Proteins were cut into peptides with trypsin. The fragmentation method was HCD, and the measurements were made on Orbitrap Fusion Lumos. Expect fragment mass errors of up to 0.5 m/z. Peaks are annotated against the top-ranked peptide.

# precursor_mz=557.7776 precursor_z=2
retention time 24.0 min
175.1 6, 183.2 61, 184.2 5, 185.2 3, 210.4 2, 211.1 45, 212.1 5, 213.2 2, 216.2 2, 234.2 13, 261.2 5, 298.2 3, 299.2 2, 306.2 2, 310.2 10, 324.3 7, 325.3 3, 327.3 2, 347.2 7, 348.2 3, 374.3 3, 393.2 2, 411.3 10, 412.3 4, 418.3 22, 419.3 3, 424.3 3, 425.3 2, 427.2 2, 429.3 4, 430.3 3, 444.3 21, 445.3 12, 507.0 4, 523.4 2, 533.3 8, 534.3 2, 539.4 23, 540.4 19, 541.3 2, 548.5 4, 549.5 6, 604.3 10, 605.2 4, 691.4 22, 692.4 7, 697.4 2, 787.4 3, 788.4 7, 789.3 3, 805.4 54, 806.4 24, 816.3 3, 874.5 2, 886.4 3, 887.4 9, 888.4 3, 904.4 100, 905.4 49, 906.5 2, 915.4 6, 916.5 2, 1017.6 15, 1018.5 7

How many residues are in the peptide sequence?
11 residues.

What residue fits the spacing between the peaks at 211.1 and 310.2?
It works out to 99.1, which fits valine (V) (residue mass 99.1).

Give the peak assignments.
175.1: y1, 347.2: y3, 418.3: y4, 533.3: y5, 604.3: y6, 691.4: y7, 805.4: y8, 904.4: y9, 1017.6: y10, 211.1: b2, 310.2: b3, 424.3: b4, 697.4: b7, 787.4: y8-H2O, 788.4: y8-NH3, 886.4: y9-H2O, 887.4: y9-NH3, 183.2: a2, 419.3: y4 iso1, 534.3: y5 iso1, 605.2: y6 iso1, 692.4: y7 iso1, 789.3: y8-NH3 iso1, 806.4: y8 iso1, 888.4: y9-NH3 iso1, 905.4: y9 iso1, 1018.5: y10 iso1

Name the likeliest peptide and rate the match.
PIVNSADAGDR - 0.99

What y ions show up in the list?
y1, y3, y4, y5, y6, y7, y8, y9 and y10.